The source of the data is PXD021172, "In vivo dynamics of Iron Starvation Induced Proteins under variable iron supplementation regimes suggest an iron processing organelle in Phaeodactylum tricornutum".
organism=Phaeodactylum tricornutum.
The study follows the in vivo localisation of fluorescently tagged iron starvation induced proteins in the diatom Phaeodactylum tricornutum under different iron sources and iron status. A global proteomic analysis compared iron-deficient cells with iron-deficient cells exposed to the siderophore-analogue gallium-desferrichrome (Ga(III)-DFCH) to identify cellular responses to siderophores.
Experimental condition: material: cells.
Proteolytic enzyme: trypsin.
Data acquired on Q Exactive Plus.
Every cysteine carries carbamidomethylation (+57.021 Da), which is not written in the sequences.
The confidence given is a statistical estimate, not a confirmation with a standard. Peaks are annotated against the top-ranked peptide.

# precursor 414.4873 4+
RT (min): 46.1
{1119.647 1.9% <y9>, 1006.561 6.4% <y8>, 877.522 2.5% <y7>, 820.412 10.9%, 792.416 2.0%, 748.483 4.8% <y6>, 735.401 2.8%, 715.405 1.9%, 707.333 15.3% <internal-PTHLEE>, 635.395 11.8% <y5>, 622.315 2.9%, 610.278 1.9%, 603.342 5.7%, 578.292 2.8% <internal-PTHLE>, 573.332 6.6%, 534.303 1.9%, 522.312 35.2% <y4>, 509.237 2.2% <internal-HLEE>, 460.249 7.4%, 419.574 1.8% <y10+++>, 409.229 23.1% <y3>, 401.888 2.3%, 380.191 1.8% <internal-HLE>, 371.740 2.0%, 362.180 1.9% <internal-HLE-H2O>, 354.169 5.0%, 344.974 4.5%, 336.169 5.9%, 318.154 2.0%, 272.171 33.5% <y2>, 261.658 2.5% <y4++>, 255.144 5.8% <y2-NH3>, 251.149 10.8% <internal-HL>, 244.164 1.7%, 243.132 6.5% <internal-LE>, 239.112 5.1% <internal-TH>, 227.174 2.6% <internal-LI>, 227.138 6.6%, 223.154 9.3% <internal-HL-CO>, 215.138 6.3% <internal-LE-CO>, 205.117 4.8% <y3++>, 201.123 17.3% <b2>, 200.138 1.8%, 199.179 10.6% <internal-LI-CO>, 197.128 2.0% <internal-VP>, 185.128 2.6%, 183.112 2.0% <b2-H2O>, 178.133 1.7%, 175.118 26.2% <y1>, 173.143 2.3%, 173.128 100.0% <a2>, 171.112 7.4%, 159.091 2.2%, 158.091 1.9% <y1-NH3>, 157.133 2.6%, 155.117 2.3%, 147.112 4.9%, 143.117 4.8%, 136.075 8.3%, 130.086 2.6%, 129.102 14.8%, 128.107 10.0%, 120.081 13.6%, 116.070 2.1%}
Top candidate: TVPTHLEELILHPR (confident)
Modifications: none
Formula: C75H123N21O21
Calculated monoisotopic mass: 1653.9202 Da
Share of listed intensity explained: 69%
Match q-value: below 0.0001
From protein: HTH myb-type domain-containing protein (PHATRDRAFT_45029, B7FVC4)